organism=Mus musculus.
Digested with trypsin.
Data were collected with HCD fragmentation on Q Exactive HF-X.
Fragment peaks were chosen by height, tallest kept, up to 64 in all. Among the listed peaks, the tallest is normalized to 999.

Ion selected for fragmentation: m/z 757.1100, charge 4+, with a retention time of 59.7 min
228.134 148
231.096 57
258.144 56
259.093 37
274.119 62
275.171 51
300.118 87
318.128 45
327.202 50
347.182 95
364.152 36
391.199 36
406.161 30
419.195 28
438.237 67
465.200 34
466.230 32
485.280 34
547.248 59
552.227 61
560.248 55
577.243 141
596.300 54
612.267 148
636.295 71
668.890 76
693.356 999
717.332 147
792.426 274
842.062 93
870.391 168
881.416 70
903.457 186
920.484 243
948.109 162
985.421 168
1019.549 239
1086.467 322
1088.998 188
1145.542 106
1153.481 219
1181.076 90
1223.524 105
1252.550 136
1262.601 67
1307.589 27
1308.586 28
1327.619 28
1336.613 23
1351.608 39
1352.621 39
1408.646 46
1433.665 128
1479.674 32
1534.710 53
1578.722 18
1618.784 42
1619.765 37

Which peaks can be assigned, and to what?
* 636.30 = y6
* 870.39 = y8 +FS
* 985.42 = y9 +D
* 1086.47 = y10 +T
* 1223.52 = y11 +H
* 612.27 = y11(2+)
* 1336.61 = y12 +L
* 1433.67 = y13 +P
* 717.33 = y13(2+)
* 1534.71 = y14 +T
* 881.42 = y16(2+) +NI
* 1089.00 = y19(2+) +YDH
* 1145.54 = y20(2+) +I
* 842.06 = y22(3+) +YA
* 1352.62 = b25-18(2+)
* 300.12 = internal STE-18
* 318.13 = internal STE
* 364.15 = internal EYA
* 465.20 = internal TEYA

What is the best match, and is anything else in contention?
LASTEYAIYDHNITPLHTDFSGSSTER
P(correct): 99%
Further peaks fit a co-eluting peptide: MDKNASTFEEVVQVPSAYQK [z=3] - y2 275.17, y3 438.24, b5 560.25, y5 596.30, y6 693.36, y7 792.43, y8 920.48, y9 1019.55, b10 1153.48, b11 1252.55, b13 1479.67